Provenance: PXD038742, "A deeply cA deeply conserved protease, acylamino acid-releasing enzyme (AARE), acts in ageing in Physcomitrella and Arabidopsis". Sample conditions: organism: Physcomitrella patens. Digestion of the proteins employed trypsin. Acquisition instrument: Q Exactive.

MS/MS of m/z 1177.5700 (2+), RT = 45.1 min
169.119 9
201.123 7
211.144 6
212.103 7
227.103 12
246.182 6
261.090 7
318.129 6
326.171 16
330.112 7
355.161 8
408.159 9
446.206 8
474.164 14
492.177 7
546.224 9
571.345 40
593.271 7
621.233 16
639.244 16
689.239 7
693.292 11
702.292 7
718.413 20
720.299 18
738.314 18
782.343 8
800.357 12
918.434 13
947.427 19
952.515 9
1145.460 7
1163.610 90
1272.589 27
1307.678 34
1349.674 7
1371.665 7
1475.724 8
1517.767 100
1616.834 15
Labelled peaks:
y2 246.182
y5 571.345
y6 718.413
y8 952.515
y10 1163.610
y12 1349.674
y14 1517.767
y15 1616.834
b5 492.177
b6 639.244
b7 738.314
b5-H2O 474.164
b6-H2O 621.233
b7-H2O 720.299
int(PI) 211.144
int(PN) 212.103
int(ME) 261.090
int(PID) 326.171
int(PAAD) 355.161
int(MEF) 408.159
int(PNSF) 446.206
int(PNSFF) 593.271
Best candidate: SGSMEFVVPAADPNSFFPIDVK (prob. 0.90)
Modified residues: none
Precursor error: -1.9 ppm
Explained intensity: 68%
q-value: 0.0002
Neutral mass: 2353.125 Da
Residues whose order the peaks leave open: S1-E5, P9-A10, A11-D12, P13-N14, S15-F16, P18-D20, V21-K22